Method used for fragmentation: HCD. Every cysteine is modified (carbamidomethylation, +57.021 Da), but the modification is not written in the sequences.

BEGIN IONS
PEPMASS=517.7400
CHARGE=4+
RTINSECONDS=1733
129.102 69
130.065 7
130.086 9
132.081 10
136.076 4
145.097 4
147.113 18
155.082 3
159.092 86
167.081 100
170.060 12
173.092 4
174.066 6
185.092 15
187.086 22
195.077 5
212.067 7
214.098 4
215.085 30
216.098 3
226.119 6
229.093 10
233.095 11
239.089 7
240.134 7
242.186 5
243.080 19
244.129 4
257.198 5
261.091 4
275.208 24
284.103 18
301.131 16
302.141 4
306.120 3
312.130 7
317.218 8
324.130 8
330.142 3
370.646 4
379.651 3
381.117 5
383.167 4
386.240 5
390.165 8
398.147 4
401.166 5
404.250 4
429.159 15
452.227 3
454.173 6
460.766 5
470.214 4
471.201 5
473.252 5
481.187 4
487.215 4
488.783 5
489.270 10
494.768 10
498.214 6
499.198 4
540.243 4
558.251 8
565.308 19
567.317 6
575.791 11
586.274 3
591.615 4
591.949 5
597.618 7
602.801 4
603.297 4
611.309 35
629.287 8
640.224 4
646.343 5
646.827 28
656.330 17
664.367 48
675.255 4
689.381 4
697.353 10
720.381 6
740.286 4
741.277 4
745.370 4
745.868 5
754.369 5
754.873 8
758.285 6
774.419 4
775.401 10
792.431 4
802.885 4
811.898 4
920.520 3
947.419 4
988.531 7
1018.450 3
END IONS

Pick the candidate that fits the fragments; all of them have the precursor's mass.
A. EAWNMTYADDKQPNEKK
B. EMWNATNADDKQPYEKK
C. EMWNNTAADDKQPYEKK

C = EMWNNTAADDKQPYEKK. How many b and y ions match? 3 for A, 13 for B and 16 for C.

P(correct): 99%
Assigned peaks: 147.11 is y1, 275.21 is y2, 404.25 is y3, 567.32 is y4, 664.37 is y5, 792.43 is y6, 920.52 is y7, 460.77 is y7^2, 575.79 is y9^2, 611.31 is y10^2, 646.83 is y11^2, 697.35 is y12^2, 754.37 is y13^2, 603.30 is y15^3, 261.09 is b2, 675.26 is b5, 129.10 is y1-H2O, 130.09 is y1-NH3, 257.20 is y2-H2O, 386.24 is y3-H2O, 774.42 is y6-H2O, 775.40 is y6-NH3, 602.80 is y10-NH3^2, 745.37 is y13-H2O^2, 802.89 is y14-NH3^2, 243.08 is b2-H2O, 429.16 is b3-H2O, 758.29 is b6-H2O, 233.10 is a2, 226.12 is internal TAA-H2O, 244.13 is internal TAA, 312.13 is internal NNT-H2O, 330.14 is internal NNT, 390.17 is internal PYE, 487.22 is internal DDKQ, 136.08 is immonium Y, 159.09 is immonium W, 745.87 is y13-H2O^2 isotope, 754.87 is y13^2 isotope